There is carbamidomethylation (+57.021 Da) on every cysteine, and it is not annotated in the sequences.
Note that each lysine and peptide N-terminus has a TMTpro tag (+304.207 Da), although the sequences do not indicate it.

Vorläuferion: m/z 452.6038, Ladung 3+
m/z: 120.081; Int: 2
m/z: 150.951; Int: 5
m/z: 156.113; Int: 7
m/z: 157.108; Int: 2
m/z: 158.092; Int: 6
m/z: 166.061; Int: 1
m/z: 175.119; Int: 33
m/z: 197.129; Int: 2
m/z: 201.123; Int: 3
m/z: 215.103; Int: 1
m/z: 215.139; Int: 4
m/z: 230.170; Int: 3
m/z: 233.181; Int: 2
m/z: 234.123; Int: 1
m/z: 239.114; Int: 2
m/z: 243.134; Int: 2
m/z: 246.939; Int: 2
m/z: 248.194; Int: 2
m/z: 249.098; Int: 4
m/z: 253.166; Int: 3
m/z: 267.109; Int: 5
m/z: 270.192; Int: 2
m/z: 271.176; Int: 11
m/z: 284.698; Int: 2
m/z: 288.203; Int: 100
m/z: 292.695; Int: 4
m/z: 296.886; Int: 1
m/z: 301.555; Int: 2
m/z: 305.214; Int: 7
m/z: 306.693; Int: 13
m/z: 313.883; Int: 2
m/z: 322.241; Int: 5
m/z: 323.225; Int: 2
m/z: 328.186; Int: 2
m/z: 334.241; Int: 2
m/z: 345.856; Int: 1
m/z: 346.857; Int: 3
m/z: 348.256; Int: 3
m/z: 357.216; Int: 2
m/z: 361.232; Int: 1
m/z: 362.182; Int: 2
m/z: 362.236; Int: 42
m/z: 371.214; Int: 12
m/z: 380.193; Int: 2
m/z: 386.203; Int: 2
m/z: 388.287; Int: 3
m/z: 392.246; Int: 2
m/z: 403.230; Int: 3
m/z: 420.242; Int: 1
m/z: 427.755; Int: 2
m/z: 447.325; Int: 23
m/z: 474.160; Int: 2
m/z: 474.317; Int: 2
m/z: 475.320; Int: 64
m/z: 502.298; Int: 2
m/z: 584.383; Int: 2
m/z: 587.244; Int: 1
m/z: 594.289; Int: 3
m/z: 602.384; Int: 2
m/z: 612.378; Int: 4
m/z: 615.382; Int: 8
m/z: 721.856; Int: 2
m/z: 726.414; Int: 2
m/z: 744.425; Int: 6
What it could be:
1) GIHELVDIR (very strong)
PTMs: only the fixed ones | Mass error: +0.2 ppm | Share of listed intensity explained: 83% | Cleavages seen: 8 of 8 | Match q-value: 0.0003 | Organism: Rattus norvegicus | Neutral mass: 1354.790 Da
Fragment ions:
m/z: 120.081; Int: 2 (?)
m/z: 150.951; Int: 5 (?)
m/z: 156.113; Int: 7 (?)
m/z: 157.108; Int: 2 (y_1-H2O)
m/z: 158.092; Int: 6 (y_1-NH3)
m/z: 166.061; Int: 1 (?)
m/z: 175.119; Int: 33 (y_1)
m/z: 197.129; Int: 2 (?)
m/z: 201.123; Int: 3 (?)
m/z: 215.103; Int: 1 (VD internal)
m/z: 215.139; Int: 4 (EL-CO internal)
m/z: 230.170; Int: 3 (?)
m/z: 233.181; Int: 2 (?)
m/z: 234.123; Int: 1 (?)
m/z: 239.114; Int: 2 (HE-CO internal)
m/z: 243.134; Int: 2 (EL internal)
m/z: 246.939; Int: 2 (?)
m/z: 248.194; Int: 2 (?)
m/z: 249.098; Int: 4 (HE-H2O internal)
m/z: 253.166; Int: 3 (?)
m/z: 267.109; Int: 5 (HE internal)
m/z: 270.192; Int: 2 (y_2-H2O)
m/z: 271.176; Int: 11 (y_2-NH3)
m/z: 284.698; Int: 2 (?)
m/z: 288.203; Int: 100 (y_2)
m/z: 292.695; Int: 4 (?)
m/z: 296.886; Int: 1 (?)
m/z: 301.555; Int: 2 (?)
m/z: 305.214; Int: 7 (cleaved tag)
m/z: 306.693; Int: 13 (b_3^2)
m/z: 313.883; Int: 2 (?)
m/z: 322.241; Int: 5 (?)
m/z: 323.225; Int: 2 (?)
m/z: 328.186; Int: 2 (LVD internal)
m/z: 334.241; Int: 2 (a_1)
m/z: 345.856; Int: 1 (?)
m/z: 346.857; Int: 3 (?)
m/z: 348.256; Int: 3 (?)
m/z: 357.216; Int: 2 (?)
m/z: 361.232; Int: 1 (?)
m/z: 362.182; Int: 2 (IHE-H2O internal)
m/z: 362.236; Int: 42 (b_1)
m/z: 371.214; Int: 12 (b_4^2)
m/z: 380.193; Int: 2 (IHE internal)
m/z: 386.203; Int: 2 (y_3-NH3)
m/z: 388.287; Int: 3 (?)
m/z: 392.246; Int: 2 (?)
m/z: 403.230; Int: 3 (y_3)
m/z: 420.242; Int: 1 (?)
m/z: 427.755; Int: 2 (b_5^2)
m/z: 447.325; Int: 23 (a_2)
m/z: 474.160; Int: 2 (?)
m/z: 474.317; Int: 2 (?)
m/z: 475.320; Int: 64 (b_2)
m/z: 502.298; Int: 2 (y_4)
m/z: 584.383; Int: 2 (a_3)
m/z: 587.244; Int: 1 (?)
m/z: 594.289; Int: 3 (?)
m/z: 602.384; Int: 2 (?)
m/z: 612.378; Int: 4 (b_3)
m/z: 615.382; Int: 8 (y_5)
m/z: 721.856; Int: 2 (?)
m/z: 726.414; Int: 2 (y_6-H2O)
m/z: 744.425; Int: 6 (y_6)

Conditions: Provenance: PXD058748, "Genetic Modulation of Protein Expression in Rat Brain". This sample is of Rattus norvegicus origin. For digestion, trypsin was used. Instrument: Orbitrap Fusion, HCD.